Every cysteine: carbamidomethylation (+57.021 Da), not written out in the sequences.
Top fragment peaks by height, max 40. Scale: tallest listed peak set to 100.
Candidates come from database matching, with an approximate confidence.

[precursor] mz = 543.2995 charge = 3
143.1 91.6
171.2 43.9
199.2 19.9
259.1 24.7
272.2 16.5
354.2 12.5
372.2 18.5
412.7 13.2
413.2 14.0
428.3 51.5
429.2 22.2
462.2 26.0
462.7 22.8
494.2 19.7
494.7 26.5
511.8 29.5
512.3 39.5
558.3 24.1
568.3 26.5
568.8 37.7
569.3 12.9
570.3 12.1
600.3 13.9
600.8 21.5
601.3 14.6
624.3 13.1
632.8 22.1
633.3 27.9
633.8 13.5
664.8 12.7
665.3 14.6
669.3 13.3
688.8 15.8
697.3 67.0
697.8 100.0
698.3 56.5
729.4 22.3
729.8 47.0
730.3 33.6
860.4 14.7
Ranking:
#1 AVEELVVVVM(ox)DRPR (probable)
Elemental formula: C70H122N20O22S | Calculated monoisotopic mass: 1626.8763 Da | Error: +0.2 ppm | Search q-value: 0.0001 | Species: Trichodesmium erythraeum | Measured neutral mass: 1626.877 Da | Residues the ladder does not order: A1-V2, L5-V6, V7-D11, R12-R14
What each peak is: 143.1 (a2); 171.2 (b2); 272.2 (y2 or a3); 428.3 (y3); 494.7 (y8^2); 600.3 (y10^2); 665.3 (y11^2); 729.8 (y12^2)

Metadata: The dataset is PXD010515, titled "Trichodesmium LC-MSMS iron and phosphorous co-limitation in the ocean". Taxonomy: Trichodesmium erythraeum IMS101. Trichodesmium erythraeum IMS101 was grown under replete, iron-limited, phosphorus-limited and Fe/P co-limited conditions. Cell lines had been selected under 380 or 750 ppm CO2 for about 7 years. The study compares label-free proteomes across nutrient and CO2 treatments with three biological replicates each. Sample details: strain: IMS101. The sample was digested using trypsin. Mass spectrometer used: Orbitrap Fusion. Expect fragment mass errors of up to 0.5 m/z.